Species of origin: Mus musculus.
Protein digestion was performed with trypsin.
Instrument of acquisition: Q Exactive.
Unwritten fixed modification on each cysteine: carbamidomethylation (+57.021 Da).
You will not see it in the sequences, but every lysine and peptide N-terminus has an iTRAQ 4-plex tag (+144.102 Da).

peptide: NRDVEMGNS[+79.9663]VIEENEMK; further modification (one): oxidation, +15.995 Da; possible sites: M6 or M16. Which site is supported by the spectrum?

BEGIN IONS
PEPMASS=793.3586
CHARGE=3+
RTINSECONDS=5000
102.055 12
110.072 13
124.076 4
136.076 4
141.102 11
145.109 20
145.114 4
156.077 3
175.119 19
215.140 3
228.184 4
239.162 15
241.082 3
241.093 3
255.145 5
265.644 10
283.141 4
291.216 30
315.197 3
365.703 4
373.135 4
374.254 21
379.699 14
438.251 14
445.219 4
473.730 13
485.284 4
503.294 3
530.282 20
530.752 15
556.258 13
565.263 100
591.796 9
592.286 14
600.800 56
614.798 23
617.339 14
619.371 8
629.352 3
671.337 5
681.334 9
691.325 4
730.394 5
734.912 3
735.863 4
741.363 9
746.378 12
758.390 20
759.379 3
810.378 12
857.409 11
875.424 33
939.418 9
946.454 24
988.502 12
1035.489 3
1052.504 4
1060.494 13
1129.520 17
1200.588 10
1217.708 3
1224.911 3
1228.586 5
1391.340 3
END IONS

The fragment evidence, y_2+ at 438.251, b_8++ at 530.752 and b_7+ at 946.454, agrees with M16 but not with M6. M16 is the site: NRDVEMGNS[+79.9663]VIEENEM[+15.9949]K.

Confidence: 0.99
Explained peaks: 565.263 -> b_9-H3PO4++; 875.424 -> y_6-CH4SO+; 291.216 -> y_1+; 946.454 -> b_7+; 614.798 -> b_10-H3PO4++; 374.254 -> y_2-CH4SO+; 530.282 -> b_3+; 758.390 -> b_5+; 145.109 -> intact tag; 1129.520 -> b_9-H3PO4+; 530.752 -> b_8++; 617.339 -> y_4-CH4SO+; 438.251 -> y_2+; 379.699 -> b_5++; 473.730 -> b_7++; 1060.494 -> b_8+; 746.378 -> y_5-CH4SO+; 810.378 -> y_5+; 988.502 -> y_7-CH4SO+; 102.055 -> E immonium; 857.409 -> b_14-H3PO4++; 265.644 -> b_3++; 741.363 -> b_5-NH3+; 681.334 -> y_4+; 939.418 -> y_6+; 671.337 -> b_11-H3PO4++; 730.394 -> a_5+; 1228.586 -> b_10-H3PO4+; 1052.504 -> y_7+; 735.863 -> b_12-H3PO4++; 445.219 -> b_6++; 373.135 -> internal EEN; 503.294 -> y_3-CH4SO+; 629.352 -> b_4+; 1035.489 -> y_7-NH3+